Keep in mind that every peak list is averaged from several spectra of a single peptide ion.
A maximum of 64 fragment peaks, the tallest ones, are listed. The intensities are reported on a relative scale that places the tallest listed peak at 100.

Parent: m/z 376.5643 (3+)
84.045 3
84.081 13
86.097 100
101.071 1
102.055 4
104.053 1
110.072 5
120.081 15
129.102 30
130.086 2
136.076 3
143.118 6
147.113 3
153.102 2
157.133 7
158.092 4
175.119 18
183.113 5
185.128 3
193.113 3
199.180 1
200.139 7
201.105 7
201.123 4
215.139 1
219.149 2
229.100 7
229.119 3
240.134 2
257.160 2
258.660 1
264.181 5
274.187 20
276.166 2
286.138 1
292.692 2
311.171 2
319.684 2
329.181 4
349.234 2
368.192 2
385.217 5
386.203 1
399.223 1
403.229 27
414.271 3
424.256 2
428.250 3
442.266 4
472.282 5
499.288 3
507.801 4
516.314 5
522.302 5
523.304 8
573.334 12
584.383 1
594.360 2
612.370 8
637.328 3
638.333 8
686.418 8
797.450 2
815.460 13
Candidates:
* LAKELGIEVR, probability 99%
PTMs: none
Calculated mass: 1126.6710 Da
Explained intensity: 70%
Bonds covered: 9 of 9
Source protein: Branched-chain-amino-acid aminotransferase (ilvE, P0AB80)
Stretches of unproven order: none
Fragment assignments: 175.119 -> y1, 274.187 -> y2, 403.229 -> y3, 516.314 -> y4, 258.660 -> y4^2+, 573.334 -> y5, 686.418 -> y6, 815.460 -> y7, 472.282 -> y8^2+, 507.801 -> y9^2+, 185.128 -> b2, 442.266 -> b4, 612.370 -> b6, 158.092 -> y1-NH3, 257.160 -> y2-NH3, 385.217 -> y3-H2O, 386.203 -> y3-NH3, 193.113 -> y3-H2O^2+, 499.288 -> y4-NH3, 797.450 -> y7-H2O, 424.256 -> b4-H2O, 594.360 -> b6-H2O, 157.133 -> a2, 414.271 -> a4, 584.383 -> a6, 200.139 -> internal AK, 201.123 -> internal EV-CO, 229.119 -> internal EV, 311.171 -> internal AKE-H2O, 329.181 -> internal AKE, 399.223 -> internal GIEV, 428.250 -> internal KELG, 84.045 -> imm E-H2O, 84.081 -> imm K-NH3, 86.097 -> imm L/I, 102.055 -> imm E

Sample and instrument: Sampled organism(s): Escherichia coli. Fragmentation: HCD.